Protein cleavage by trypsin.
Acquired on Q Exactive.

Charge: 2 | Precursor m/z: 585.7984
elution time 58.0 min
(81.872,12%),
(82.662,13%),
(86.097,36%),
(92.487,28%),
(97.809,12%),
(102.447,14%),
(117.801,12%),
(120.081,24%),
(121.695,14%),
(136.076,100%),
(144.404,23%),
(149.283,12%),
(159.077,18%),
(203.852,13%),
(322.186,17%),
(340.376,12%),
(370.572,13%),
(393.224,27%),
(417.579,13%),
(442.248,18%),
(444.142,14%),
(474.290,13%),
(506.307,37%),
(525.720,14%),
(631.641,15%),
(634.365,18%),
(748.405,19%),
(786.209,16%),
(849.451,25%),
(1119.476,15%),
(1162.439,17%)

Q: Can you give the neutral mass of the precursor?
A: It is 1169.582 Da, since (m/z − 1.00728) × 2 gives that value.

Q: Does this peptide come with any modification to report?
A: No reportable modification.

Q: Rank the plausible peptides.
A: TGYTNQLAFR 99%

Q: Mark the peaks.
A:
ion	m/z
immonium L/I	86.097
immonium F	120.081
immonium Y	136.076
b2	159.077
y2	322.186
y3	393.224
y4	506.307
y5	634.365
y6	748.405
y7	849.451

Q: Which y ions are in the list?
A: y2, y3, y4, y5, y6 and y7.

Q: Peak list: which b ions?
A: b2.